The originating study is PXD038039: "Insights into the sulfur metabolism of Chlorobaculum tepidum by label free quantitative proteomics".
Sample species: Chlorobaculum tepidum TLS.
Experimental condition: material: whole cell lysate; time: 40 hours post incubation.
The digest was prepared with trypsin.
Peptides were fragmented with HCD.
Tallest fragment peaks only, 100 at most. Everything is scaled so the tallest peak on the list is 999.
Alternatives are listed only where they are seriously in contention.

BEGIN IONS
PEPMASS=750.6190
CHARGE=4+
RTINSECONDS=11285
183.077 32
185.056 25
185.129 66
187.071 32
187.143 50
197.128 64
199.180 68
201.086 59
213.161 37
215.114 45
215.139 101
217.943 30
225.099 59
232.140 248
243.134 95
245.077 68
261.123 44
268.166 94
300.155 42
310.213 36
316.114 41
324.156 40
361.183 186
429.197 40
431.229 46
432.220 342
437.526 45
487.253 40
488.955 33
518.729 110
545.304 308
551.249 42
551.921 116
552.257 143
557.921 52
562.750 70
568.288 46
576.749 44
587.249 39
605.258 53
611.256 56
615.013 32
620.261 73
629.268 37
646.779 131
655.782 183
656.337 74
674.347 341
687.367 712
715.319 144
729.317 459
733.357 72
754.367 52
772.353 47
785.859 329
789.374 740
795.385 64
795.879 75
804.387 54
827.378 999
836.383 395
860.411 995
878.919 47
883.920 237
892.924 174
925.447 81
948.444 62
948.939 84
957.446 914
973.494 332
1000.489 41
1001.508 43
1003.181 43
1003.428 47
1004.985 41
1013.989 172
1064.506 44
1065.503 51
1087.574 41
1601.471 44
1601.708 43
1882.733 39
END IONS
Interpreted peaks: 232.140 -> y2 +GR | 361.183 -> y3 +E | 432.220 -> y4 +A | 545.304 -> y5 +L | 674.347 -> y6 +E | 789.374 -> y7 +D | 860.411 -> y8 +A | 973.494 -> y9 +L | 487.253 -> y9 2+ | 268.166 -> b3 +PAV | 431.229 -> b4 +Y | 568.288 -> b5 +H | 715.319 -> b6 +M[Oxidation] | 576.749 -> b10 2+ | 620.261 -> b11 2+ +S | 655.782 -> b12 2+ +A | 437.526 -> b12 3+ | 729.317 -> b13 2+ +F | 785.859 -> b14 2+ +L | 836.383 -> b15 2+ +T | 557.921 -> b15 3+ | 892.924 -> b16 2+ +L | 957.446 -> b17 2+ +E | 1013.989 -> b18 2+ +L | 215.114 -> y2-NH3 | 656.337 -> y6-H2O | 772.353 -> y7-NH3 | 611.256 -> b11-H2O 2+ | 646.779 -> b12-H2O 2+ | 827.378 -> b15-H2O 2+ | 883.920 -> b16-H2O 2+ | 948.444 -> b17-H2O 2+ | 948.939 -> b17-NH3 2+ | 1004.985 -> b18-H2O 2+ | 1000.489 -> p 3+ | 183.077 -> int. AE-H2O | 185.129 -> int. LA | 187.071 -> int. EG | 187.143 -> int. LT-CO | 197.128 -> int. LT-H2O | 201.086 -> int. AE | 215.139 -> int. LT | 225.099 -> int. HS | 243.134 -> int. LE | 245.077 -> int. DE | 300.155 -> int. LAD | 316.114 -> int. ADE | 429.197 -> int. LADE
Rank 1: PAVYHM[Oxidation]NEGHSAFLTLELLADELAEGR
How sure: very high
Close rivals: none
Modifications: oxidation on M6
Monoisotopic mass: 2998.4495 Da
Mass error: -0.9 ppm
Intensity explained: 79%
Cleavages seen: 20 of 26
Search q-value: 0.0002
Protein match: Glycogen phosphorylase family protein (CT1596, Q8KC30)
Measured neutral mass: 2998.447 Da
Specificity: one end was not made by the enzyme
Stretches of unproven order: P1-V3, N7-H10, G26-R27